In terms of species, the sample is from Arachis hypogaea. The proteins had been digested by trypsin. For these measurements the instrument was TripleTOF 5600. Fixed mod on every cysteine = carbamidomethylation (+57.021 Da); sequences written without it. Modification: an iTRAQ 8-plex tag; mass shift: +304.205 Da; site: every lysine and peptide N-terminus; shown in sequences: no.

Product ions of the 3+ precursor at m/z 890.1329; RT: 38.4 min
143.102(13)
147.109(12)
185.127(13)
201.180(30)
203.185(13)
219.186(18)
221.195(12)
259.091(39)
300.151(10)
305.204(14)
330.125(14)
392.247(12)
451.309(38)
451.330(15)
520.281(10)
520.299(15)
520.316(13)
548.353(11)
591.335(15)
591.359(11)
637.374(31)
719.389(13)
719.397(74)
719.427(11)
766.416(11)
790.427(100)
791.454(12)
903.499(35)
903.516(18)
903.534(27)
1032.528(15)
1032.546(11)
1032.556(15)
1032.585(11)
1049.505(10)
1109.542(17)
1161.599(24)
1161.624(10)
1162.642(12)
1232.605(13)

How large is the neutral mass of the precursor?
(m/z − 1.00728) × 3 = 2667.377 Da.

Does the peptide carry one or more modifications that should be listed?
The answer is no.

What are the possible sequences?
* SQAQALEEALDVDDLEADK: 0.99

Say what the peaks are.
185.127 [internal AL] | 259.091 [internal EE] | 300.151 [internal ALD] | 330.125 [internal EEA] | 392.247 [b1] | 451.309 [y1] | 520.299 [b2] | 591.335 [b3] | 637.374 [y3] | 719.397 [b4] | 766.416 [y4] | 790.427 [b5] | 903.516 [b6] | 1032.556 [b7] | 1109.542 [y7] | 1161.599 [b8]

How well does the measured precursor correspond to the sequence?
The error is +2.6 ppm, given a calculated m/z of 890.1306.

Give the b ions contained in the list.
b1, b2, b3, b4, b5, b6, b7 and b8.

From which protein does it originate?
Eukaryotic translation initiation factor 3 subunit A (Ahy_B06g081995, A0A444YMJ1), residues 105 to 123.

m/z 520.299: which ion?
What appears at m/z 520.299 is b2, namely the first 2 residues (SQ), charge 1+.